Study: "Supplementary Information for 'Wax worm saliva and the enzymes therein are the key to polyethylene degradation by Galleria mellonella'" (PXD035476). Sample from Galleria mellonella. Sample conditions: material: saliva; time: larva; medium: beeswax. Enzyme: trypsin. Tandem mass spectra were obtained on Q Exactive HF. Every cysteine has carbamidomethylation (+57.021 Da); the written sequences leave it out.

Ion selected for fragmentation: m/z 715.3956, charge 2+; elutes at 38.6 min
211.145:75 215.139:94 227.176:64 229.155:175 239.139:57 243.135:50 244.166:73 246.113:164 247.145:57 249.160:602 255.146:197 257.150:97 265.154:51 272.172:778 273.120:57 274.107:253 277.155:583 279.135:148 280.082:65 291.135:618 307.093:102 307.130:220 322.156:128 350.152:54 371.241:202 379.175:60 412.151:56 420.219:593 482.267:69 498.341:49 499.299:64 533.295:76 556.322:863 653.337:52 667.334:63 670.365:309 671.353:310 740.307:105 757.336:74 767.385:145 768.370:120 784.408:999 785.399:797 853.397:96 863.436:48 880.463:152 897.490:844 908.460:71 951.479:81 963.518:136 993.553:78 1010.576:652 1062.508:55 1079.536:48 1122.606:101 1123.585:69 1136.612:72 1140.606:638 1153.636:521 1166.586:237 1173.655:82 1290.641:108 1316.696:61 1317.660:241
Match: IYE[Methyl]LLNNGQVPR
Reliability: 90%
Mods: methylation on E3
Bond coverage: 10 of 11
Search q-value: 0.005
Species: Galleria mellonella
Precursor neutral mass: 1428.777 Da
What each peak is:
  227.176 internal LL
  229.155 internal E[Methyl]L-28
  239.139 internal E[Methyl]L-18
  249.160 a2
  255.146 y2-17
  257.150 internal E[Methyl]L
  272.172 y2
  277.155 b2
  279.135 internal YE[Methyl]-28
  307.130 internal YE[Methyl]
  371.241 y3
  499.299 y4
  533.295 b4
  556.322 y5
  653.337 y6-17
  670.365 y6
  767.385 y7-17
  784.408 y7
  880.463 y8-17
  897.490 y8
  993.553 y9-17
  1010.576 y9
  1136.612 y10-17
  1140.606 b10-18
  1153.636 y10
  1316.696 y11